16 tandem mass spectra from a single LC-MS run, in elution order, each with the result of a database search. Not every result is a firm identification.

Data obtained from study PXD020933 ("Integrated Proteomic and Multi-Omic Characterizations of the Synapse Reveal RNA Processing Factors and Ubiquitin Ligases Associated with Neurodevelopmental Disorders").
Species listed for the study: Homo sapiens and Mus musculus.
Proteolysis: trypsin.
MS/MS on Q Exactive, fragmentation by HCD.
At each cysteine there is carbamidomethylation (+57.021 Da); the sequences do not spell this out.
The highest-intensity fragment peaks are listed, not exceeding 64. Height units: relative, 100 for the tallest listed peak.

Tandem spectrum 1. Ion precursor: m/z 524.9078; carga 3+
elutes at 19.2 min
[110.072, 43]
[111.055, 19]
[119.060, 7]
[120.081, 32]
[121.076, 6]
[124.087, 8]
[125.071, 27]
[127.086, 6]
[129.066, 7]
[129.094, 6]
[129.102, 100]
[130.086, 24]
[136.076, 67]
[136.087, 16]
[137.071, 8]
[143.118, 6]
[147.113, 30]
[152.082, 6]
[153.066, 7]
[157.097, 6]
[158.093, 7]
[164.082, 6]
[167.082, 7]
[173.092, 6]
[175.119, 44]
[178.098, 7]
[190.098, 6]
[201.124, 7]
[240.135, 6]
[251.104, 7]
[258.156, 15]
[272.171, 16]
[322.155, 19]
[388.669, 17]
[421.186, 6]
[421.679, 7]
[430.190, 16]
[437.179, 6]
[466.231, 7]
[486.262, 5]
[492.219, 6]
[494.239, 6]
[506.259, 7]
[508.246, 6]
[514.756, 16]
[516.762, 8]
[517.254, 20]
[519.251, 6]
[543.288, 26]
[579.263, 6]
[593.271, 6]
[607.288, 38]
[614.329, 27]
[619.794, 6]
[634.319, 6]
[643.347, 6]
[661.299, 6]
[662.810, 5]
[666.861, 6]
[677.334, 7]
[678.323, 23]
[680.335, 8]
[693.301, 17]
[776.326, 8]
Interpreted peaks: 175.119: y(1), 322.155: y(2), 437.179: y(3), 607.288: y(5), 678.323: y(6), 579.263: b(6), 693.301: b(7), 158.093: y(1)-NH3, 258.156: y(2)-CH4SO, 153.066: y(2)-NH3²⁺, 543.288: y(5)-CH4SO, 614.329: y(6)-CH4SO, 661.299: y(6)-NH3, 776.326: b(8)-H2O, 388.669: b(8)-H2O²⁺, 110.072: imm. H
Ranked matches:
1. (+26)-AAHSEGNTTAGLDM(ox)R 75%

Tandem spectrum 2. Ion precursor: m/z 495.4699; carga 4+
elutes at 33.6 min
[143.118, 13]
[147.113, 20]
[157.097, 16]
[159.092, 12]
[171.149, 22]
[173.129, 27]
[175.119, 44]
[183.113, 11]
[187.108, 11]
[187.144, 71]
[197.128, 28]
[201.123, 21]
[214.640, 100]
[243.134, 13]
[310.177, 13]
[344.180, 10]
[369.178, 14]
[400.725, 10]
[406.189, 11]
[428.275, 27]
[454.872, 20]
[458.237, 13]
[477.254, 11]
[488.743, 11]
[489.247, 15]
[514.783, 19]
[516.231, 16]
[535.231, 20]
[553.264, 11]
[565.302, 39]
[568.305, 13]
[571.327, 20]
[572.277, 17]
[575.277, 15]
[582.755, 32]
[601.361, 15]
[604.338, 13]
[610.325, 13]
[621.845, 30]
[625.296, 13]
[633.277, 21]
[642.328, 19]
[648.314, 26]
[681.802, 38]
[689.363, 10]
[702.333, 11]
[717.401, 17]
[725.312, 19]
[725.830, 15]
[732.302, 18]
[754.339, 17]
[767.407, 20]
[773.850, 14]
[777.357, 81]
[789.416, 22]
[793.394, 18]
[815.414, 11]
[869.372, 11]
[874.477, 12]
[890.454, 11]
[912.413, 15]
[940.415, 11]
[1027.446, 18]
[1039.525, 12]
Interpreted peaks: 175.119: y(1), 572.277: y(4), 732.302: y(5), 869.372: y(6), 940.415: y(7), 1027.446: y(8), 582.755: y(9)²⁺, 633.277: y(10)²⁺, 681.802: y(11)²⁺, 454.872: y(11)³⁺, 725.312: y(12)²⁺, 773.850: y(13)²⁺, 516.231: y(13)³⁺, 369.178: b(4)-CH4SO, 553.264: b(6)-CH4SO
Ranked matches:
1. M(ox)N(deam)GLPSPTHSAHCSFYR 95%

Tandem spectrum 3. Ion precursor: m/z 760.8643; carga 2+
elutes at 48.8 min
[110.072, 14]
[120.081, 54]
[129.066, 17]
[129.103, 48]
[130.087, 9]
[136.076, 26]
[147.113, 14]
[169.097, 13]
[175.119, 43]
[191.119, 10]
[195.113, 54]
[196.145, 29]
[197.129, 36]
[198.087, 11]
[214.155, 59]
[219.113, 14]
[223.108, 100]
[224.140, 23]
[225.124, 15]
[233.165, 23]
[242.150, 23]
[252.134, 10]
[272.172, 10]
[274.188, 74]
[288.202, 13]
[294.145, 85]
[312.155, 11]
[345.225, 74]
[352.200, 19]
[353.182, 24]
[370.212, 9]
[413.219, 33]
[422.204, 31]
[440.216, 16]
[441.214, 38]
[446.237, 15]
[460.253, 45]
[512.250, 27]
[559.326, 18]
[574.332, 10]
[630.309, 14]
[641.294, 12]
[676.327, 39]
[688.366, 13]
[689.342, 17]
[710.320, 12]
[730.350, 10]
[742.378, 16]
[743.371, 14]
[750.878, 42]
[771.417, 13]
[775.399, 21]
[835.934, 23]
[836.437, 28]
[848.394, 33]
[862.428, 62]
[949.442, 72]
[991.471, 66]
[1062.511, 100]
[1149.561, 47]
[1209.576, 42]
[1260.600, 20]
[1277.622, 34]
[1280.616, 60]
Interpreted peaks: 175.119: y(1), 274.188: y(2), 446.237: y(4), 676.327: y(6), 775.399: y(7), 862.428: y(8), 991.471: y(9), 1062.511: y(10), 1209.576: y(11), 1280.616: y(12), 689.342: y(13)²⁺, 312.155: b(3), 223.108: b(2)-H2O, 294.145: b(3)-H2O, 441.214: b(4)-H2O, 512.250: b(5)-H2O, 641.294: b(6)-H2O, 169.097: internal PA, 191.119: internal AF-CO, 219.113: internal AF, 120.081: imm. F
Ranked matches:
1. (ac)-TPAFAESVTEGDVR 70%

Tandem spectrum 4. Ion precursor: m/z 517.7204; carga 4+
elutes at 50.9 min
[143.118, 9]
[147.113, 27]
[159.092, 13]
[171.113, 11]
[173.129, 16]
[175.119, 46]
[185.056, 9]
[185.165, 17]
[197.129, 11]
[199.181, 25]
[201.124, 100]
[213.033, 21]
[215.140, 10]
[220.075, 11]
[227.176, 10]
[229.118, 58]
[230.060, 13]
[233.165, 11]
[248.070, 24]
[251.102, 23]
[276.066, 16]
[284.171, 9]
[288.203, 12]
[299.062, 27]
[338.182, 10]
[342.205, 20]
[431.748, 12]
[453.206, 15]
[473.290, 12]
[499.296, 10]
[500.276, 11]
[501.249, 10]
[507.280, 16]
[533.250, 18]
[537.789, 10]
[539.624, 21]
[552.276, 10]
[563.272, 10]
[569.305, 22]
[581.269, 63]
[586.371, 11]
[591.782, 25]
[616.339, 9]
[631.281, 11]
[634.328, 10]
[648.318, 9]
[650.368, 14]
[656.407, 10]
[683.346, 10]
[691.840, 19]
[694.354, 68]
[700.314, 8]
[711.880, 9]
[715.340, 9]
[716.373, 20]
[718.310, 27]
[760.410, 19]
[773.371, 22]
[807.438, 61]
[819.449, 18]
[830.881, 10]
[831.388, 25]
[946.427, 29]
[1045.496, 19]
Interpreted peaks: 147.113: y(1), 284.171: y(2), 631.281: y(4), 718.310: y(5), 831.388: y(6), 946.427: y(7), 1045.496: y(8), 591.782: y(9)²⁺, 648.318: y(10)²⁺, 691.840: y(11)²⁺, 773.371: y(12)²⁺, 830.881: y(13)²⁺, 248.070: b(2), 700.314: y(5)-H2O, 230.060: b(2)-H2O, 220.075: a(2), 338.182: internal SLH, 501.249: internal YSLH, 159.092: imm. W
Ranked matches:
1. SCCDYSLHVDISEW(diox)HK 90%

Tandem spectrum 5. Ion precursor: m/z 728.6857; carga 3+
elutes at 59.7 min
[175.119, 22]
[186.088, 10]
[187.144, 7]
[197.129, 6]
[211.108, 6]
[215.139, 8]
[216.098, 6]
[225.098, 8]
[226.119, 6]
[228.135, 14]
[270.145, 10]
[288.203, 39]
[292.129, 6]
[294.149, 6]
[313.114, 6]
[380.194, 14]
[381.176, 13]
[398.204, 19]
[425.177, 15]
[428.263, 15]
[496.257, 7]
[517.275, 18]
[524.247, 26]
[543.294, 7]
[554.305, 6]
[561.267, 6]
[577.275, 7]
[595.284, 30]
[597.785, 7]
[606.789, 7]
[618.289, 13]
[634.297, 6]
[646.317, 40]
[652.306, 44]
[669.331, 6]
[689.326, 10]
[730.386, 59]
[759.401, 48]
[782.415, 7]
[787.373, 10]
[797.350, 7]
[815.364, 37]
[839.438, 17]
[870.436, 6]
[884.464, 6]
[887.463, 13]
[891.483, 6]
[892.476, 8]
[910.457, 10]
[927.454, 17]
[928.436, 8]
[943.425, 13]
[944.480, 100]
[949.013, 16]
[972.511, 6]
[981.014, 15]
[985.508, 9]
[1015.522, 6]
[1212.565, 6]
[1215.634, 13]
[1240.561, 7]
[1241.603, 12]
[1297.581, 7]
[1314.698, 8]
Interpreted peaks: 175.119: y(1), 288.203: y(2), 517.275: y(4), 646.317: y(5), 759.401: y(6), 887.463: y(7), 944.480: y(8), 1241.603: y(11), 225.098: b(2), 425.177: b(4), 524.247: b(5), 595.284: b(6), 652.306: b(7), 815.364: b(8), 943.425: b(9), 1240.561: b(12), 1297.581: b(13), 870.436: y(7)-NH3, 927.454: y(8)-NH3, 577.275: b(6)-H2O, 634.297: b(7)-H2O, 787.373: a(8), 1212.565: a(12), 186.088: internal GQ, 228.135: internal VAG, 292.129: internal YQ, 313.114: internal QD(-h2o)S
Ranked matches:
1. HSAEVAGYQD(-h2o)SIGQLENDLR 65%
2. HSAEVAGYQDS(-h2o)IGQLENDLR 25%
The peaks do not settle the modification site.

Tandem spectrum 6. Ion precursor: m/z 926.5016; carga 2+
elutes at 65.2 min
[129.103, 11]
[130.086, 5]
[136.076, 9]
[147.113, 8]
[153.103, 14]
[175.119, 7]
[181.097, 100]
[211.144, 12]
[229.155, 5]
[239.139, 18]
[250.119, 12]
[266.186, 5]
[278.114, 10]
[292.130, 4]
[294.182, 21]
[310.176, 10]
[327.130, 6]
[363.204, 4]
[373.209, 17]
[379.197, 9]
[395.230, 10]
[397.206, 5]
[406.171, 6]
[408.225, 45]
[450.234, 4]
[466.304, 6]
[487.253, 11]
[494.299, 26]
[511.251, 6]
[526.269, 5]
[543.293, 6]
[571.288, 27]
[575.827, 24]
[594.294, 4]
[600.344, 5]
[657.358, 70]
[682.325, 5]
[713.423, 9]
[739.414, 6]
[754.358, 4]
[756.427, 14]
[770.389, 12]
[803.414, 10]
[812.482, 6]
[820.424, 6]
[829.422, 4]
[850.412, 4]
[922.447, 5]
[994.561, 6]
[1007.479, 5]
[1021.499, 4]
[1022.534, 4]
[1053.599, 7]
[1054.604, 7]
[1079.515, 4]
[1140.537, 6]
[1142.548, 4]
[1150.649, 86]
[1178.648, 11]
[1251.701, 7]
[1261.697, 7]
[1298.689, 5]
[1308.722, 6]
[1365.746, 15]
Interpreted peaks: 147.113: y(1), 373.209: y(3), 600.344: y(5), 713.423: y(6), 1251.701: y(11), 1308.722: y(12), 487.253: b(5), 1365.746: b(14), 129.103: y(1)-H2O, 130.086: y(1)-NH3, 526.269: b(6)-H2O
Ranked matches:
1. (carb)-TLASAGGPDNLVLLNPEK 35%

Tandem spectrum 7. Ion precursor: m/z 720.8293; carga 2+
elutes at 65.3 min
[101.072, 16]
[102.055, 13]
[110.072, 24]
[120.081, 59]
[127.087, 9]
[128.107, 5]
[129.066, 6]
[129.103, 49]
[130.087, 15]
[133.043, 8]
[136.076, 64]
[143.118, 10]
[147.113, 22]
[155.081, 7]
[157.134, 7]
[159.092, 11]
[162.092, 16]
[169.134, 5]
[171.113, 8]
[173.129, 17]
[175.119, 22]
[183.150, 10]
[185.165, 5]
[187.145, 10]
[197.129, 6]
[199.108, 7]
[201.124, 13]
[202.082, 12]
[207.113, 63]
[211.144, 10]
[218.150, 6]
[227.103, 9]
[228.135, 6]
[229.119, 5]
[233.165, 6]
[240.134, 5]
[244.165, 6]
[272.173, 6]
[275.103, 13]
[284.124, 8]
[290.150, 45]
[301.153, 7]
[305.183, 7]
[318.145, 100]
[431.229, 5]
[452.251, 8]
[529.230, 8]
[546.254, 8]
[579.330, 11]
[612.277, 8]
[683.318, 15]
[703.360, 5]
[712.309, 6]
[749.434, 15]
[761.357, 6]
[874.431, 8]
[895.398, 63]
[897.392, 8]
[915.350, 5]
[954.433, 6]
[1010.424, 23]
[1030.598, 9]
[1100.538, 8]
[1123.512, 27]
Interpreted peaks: 147.113: y(1), 218.150: y(2), 305.183: y(3), 452.251: y(4), 612.277: y(5), 683.318: y(6), 895.398: y(8), 1010.424: y(9), 1123.512: y(10), 318.145: b(2), 431.229: b(3), 546.254: b(4), 129.103: y(1)-H2O, 130.087: y(1)-NH3, 201.124: y(2)-NH3, 529.230: b(4)-NH3, 162.092: a(1), 290.150: a(2), 712.309: precursor-NH3²⁺, 229.119: internal ID, 284.124: internal PDA, 101.072: imm. Q, 120.081: imm. F, 133.043: imm. C(cam), 136.076: imm. Y
Ranked matches:
1. (+26)-YQIDPDACFSAK 85%

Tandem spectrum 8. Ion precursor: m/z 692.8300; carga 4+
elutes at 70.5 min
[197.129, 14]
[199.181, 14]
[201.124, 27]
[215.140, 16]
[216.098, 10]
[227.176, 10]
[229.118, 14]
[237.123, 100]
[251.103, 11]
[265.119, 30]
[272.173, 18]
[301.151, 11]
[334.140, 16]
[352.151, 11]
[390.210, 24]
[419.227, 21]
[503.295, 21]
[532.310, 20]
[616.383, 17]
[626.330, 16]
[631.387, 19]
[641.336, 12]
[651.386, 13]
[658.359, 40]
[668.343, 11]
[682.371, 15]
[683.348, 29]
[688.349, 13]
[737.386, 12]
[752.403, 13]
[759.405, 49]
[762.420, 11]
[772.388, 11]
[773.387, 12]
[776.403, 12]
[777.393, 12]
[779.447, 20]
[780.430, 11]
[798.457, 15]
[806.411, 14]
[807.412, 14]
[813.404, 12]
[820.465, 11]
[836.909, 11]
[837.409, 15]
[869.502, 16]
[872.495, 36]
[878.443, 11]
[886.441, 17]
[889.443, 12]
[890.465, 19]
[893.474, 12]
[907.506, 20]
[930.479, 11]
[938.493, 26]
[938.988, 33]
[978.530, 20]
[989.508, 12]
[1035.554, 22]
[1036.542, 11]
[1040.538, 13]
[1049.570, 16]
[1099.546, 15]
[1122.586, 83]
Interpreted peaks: 419.227: y(4), 532.310: y(5), 631.387: y(6), 837.409: y(22)³⁺, 777.393: b(7), 682.371: y(13)-H2O²⁺, 688.349: precursor-NH3⁴⁺
Ranked matches:
1. SAVEYNIFEGM(ox)ECHGSPLVVISQGK as its M+1 isotope 35%
2. SAVEYN(deam)IFEGM(ox)ECHGSPLVVISQGK 15%
Either deamidation, or the instrument picked a heavier isotope.

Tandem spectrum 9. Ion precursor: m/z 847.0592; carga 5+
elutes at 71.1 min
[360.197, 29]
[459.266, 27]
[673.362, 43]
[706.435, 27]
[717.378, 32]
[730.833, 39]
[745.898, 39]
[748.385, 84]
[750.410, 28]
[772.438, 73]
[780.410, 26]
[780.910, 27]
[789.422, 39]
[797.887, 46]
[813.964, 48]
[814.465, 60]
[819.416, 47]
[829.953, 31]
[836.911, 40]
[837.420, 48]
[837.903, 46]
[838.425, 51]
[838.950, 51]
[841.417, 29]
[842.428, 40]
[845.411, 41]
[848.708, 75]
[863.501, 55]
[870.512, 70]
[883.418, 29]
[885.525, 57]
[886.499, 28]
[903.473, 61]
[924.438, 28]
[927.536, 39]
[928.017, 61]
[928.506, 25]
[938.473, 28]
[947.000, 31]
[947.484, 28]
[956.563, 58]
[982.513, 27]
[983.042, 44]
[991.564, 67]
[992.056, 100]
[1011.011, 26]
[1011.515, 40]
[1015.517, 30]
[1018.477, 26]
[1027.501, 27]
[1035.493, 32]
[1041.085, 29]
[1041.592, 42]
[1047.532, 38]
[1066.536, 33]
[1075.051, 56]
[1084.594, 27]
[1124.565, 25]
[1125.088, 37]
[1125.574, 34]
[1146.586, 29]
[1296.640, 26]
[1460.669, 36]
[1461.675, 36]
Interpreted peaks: 870.512: y(8), 813.964: y(15)²⁺, 863.501: y(16)²⁺, 927.536: y(17)²⁺, 991.564: y(18)²⁺, 1041.085: y(19)²⁺, 745.898: b(12)²⁺, 789.422: b(13)²⁺, 838.950: b(14)²⁺, 903.473: b(15)²⁺, 947.000: b(16)²⁺, 1011.011: b(17)²⁺, 1075.051: b(18)²⁺, 1124.565: b(19)²⁺, 983.042: y(18)-NH3²⁺, 780.410: b(13)-H2O²⁺, 780.910: b(13)-NH3²⁺, 829.953: b(14)-H2O²⁺, 938.473: b(16)-NH3²⁺, 1066.536: b(18)-NH3²⁺, 814.465: y(15)²⁺ iso1, 1011.515: b(17)²⁺ iso1, 1041.592: y(19)²⁺ iso1
Ranked matches:
1. KLHEEELRDLQVSVESQQVQQVEVEATVKPELTAALR as its M+2 isotope 85%

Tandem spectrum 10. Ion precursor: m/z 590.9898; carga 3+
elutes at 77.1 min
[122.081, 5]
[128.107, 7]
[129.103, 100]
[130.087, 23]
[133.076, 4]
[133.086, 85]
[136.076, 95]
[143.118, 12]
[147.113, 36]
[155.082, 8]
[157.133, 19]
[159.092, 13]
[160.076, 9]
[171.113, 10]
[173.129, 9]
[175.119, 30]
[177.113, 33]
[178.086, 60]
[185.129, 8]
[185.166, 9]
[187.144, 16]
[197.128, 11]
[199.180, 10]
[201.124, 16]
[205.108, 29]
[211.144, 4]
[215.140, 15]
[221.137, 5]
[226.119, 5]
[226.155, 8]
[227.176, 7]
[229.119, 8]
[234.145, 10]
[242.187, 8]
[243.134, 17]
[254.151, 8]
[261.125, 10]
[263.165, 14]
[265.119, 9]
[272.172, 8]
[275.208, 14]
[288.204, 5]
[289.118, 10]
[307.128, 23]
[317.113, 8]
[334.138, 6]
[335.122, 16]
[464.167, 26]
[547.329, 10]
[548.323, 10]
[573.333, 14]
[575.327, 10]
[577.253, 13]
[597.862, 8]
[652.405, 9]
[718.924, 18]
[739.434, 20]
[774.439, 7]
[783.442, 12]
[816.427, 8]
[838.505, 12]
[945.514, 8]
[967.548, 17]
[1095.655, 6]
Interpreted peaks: 147.113: y(1), 275.208: y(2), 652.405: y(5), 739.434: y(6), 838.505: y(7), 967.548: y(8), 1095.655: y(9), 548.323: y(9)²⁺, 597.862: y(10)²⁺, 718.924: y(12)²⁺, 783.442: y(13)²⁺, 335.122: b(2), 464.167: b(3), 577.253: b(4), 129.103: y(1)-H2O, 130.087: y(1)-NH3, 774.439: y(13)-H2O²⁺, 317.113: b(2)-H2O, 178.086: a(1), 307.128: a(2), 201.124: internal EV-CO, 215.140: internal EI-CO, 229.119: internal EV, 242.187: internal IK, 243.134: internal EI, 265.119: internal TY, 136.076: imm. Y
Ranked matches:
1. (ac)-YEEIVKEVSTYIKK 85%

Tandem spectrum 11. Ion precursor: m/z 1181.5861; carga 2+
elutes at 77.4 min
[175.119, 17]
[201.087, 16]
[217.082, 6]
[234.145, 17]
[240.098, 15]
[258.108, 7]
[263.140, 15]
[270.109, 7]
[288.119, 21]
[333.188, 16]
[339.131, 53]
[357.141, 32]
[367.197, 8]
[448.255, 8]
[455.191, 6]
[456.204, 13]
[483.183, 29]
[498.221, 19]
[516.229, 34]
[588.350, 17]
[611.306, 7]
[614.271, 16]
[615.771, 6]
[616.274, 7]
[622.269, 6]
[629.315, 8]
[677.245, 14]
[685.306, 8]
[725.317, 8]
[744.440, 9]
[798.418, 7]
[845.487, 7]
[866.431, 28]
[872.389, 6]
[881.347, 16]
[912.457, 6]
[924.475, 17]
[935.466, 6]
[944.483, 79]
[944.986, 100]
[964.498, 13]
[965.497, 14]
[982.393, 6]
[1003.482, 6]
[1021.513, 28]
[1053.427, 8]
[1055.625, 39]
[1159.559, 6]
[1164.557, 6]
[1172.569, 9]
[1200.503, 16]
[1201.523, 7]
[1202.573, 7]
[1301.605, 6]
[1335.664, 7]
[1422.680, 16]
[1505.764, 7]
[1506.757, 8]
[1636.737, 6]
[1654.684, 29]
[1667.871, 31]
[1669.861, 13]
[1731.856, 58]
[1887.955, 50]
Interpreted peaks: 175.119: y(1), 333.188: y(3), 588.350: y(6), 744.440: y(8), 845.487: y(9), 1055.625: y(11), 1505.764: y(15), 1731.856: y(17), 866.431: y(17)²⁺, 516.229: b(5), 629.315: b(6), 1667.871: y(17)-CH4SO, 498.221: b(5)-H2O, 611.306: b(6)-H2O, 270.109: internal SEA-H2O, 288.119: internal SEA, 677.245: internal PETSM(ox)D, 1506.757: y(15) iso1
Ranked matches:
1. DLSEALPETSM(ox)DPITGVGVVASR as its M+2 isotope 90%

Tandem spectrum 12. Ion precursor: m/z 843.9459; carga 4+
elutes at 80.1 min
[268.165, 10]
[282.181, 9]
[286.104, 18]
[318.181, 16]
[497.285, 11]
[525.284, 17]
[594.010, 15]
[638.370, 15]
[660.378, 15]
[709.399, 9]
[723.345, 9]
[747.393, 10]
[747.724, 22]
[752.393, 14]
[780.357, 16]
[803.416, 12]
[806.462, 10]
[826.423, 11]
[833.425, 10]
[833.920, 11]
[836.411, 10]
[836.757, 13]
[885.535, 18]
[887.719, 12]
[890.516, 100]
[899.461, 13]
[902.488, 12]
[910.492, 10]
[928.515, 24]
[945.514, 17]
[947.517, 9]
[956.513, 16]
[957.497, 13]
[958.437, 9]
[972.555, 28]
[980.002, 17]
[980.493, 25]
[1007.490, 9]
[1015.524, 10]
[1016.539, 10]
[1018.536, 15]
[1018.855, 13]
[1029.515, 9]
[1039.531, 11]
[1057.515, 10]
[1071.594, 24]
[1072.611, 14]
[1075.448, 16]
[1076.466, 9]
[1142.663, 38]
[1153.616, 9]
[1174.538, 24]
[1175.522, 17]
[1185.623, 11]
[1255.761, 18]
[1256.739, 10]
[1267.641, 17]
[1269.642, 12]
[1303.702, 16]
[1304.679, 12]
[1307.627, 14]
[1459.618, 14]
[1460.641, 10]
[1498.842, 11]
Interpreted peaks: 660.378: y(6), 885.535: y(8), 972.555: y(9), 1142.663: y(11), 1255.761: y(12), 1498.842: y(14), 806.462: y(15)²⁺, 890.516: y(17)²⁺, 594.010: y(17)³⁺, 1075.448: b(10), 1174.538: b(11), 1459.618: b(14)-H2O, 1460.641: b(14)-NH3, 282.181: internal IPA, 525.284: internal PALGW, 638.370: internal PALGWI
Ranked matches:
1. GSNM(ox)FNHLSAVSESIPALGWIAVSPKPGPYVK as its M+3 isotope 60%
2. GSNM(ox)FN(deam)HLSAVSESIPALGWIAVSPKPGPYVK as its M+2 isotope 15%
3. GSN(deam)M(ox)FNHLSAVSESIPALGWIAVSPKPGPYVK as its M+2 isotope 15%
Either deamidation, or the instrument picked a heavier isotope.

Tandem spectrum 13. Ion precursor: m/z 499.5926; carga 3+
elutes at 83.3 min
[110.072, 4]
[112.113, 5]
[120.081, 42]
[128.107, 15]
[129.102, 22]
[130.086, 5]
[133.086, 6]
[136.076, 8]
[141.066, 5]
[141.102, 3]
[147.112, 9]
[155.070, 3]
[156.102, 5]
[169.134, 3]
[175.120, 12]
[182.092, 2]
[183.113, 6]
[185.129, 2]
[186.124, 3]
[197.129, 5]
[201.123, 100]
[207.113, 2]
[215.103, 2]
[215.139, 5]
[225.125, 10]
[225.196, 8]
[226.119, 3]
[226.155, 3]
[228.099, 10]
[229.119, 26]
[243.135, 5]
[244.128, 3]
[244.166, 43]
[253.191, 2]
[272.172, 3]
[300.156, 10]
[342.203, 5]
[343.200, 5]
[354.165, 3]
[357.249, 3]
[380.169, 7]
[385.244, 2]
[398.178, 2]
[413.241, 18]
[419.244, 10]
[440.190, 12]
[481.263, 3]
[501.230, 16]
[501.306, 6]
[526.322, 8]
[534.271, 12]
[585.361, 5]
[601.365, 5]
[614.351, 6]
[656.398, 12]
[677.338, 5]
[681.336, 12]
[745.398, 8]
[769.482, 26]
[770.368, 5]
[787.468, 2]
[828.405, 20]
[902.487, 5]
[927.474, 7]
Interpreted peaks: 175.120: y(1), 419.244: y(3), 534.271: y(4), 681.336: y(5), 828.405: y(6), 927.474: y(7), 228.099: b(2), 120.081: imm. F
Ranked matches:
1. (ac)-ANVDKVFFDLMR 85%

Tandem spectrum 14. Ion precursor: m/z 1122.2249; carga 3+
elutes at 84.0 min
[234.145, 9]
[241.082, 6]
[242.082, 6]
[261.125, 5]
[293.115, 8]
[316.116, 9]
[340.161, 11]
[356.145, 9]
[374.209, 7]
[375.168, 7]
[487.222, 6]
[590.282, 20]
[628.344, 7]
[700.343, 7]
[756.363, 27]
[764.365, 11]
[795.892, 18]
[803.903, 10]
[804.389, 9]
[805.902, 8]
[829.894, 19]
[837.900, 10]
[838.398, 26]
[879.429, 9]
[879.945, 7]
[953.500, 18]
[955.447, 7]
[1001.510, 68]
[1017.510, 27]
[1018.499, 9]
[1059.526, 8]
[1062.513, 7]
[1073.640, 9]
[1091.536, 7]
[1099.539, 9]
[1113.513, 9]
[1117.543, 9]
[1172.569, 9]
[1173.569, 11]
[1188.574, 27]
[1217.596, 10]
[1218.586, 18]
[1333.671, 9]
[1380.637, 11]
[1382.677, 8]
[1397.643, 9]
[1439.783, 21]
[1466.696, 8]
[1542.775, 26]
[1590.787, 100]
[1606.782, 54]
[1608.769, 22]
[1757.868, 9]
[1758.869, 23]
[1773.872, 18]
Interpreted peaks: 1001.510: y(8), 1217.596: y(10), 1380.637: y(11), 1590.787: y(13), 795.892: y(13)²⁺, 1188.574: b(11), 700.343: b(13)²⁺, 764.365: b(14)²⁺, 837.900: b(15)²⁺, 1773.872: b(16), 1542.775: y(26)-H2O²⁺, 1173.569: b(21)-NH3²⁺, 340.161: internal PNQ, 374.209: internal PLY, 590.282: internal PLYTD, 838.398: b(15)²⁺ iso1
Ranked matches:
1. SSSGM(ox)PIRIENPNQFVPLYTDPQEVLEMR as its M+1 isotope 90%

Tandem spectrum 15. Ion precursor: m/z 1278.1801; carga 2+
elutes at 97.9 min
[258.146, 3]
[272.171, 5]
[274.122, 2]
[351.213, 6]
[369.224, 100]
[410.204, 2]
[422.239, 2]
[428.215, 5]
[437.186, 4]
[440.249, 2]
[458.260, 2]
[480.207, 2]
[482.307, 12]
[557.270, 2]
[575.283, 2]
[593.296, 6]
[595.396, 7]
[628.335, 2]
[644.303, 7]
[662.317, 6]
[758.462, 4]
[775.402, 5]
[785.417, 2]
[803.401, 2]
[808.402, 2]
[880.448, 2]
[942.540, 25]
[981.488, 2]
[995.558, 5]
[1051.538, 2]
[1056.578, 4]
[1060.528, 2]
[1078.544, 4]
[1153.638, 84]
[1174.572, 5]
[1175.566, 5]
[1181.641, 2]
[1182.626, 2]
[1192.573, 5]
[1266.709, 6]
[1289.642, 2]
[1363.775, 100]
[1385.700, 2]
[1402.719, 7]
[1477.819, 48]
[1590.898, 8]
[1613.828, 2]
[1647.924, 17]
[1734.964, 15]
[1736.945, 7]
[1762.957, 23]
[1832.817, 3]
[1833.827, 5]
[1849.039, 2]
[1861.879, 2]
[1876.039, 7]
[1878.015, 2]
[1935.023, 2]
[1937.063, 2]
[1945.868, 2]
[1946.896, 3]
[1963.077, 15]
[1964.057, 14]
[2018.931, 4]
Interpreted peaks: 272.171: y(2), 369.224: y(3), 482.307: y(4), 595.396: y(5), 758.462: y(6), 942.540: y(8), 1056.578: y(9), 1153.638: y(10), 1266.709: y(11), 1363.775: y(12), 1477.819: y(13), 1590.898: y(14), 1647.924: y(15), 1762.957: y(16), 1876.039: y(17), 1963.077: y(18), 480.207: b(5), 593.296: b(6), 1078.544: b(11), 1192.573: b(12), 1289.642: b(13), 1402.719: b(14), 1613.828: b(16), 351.213: y(3)-H2O, 575.283: b(6)-H2O, 662.317: b(7)-H2O, 775.402: b(8)-H2O, 1060.528: b(11)-H2O, 1174.572: b(12)-H2O, 1175.566: b(12)-NH3, 1385.700: b(14)-NH3, 258.146: internal SGL, 422.239: internal NPLP
Ranked matches:
1. FSTSGLSIS(fo)GLNPLPNPSYLLPPR 90%

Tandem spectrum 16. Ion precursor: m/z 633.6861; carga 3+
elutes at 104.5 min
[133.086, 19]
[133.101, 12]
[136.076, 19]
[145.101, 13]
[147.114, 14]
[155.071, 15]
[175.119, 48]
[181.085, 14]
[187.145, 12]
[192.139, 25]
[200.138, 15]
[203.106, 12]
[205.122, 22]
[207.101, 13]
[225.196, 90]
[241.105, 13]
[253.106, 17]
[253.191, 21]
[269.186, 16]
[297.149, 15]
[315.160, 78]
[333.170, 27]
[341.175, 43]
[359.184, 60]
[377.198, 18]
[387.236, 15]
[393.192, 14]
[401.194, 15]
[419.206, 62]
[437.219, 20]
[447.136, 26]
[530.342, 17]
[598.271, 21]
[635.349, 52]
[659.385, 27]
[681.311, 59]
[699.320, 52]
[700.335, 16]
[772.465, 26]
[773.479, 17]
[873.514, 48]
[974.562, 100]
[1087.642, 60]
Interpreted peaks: 175.119: y(1), 530.342: y(4), 659.385: y(5), 772.465: y(6), 873.514: y(7), 974.562: y(8), 1087.642: y(9), 253.191: b(2), 598.271: b(5), 699.320: b(6), 200.138: y(3)-NH3²⁺, 681.311: b(6)-H2O, 225.196: a(2), 447.136: internal DDDT
Ranked matches:
1. (+26)-ILDDDTIITTLENLKR 90%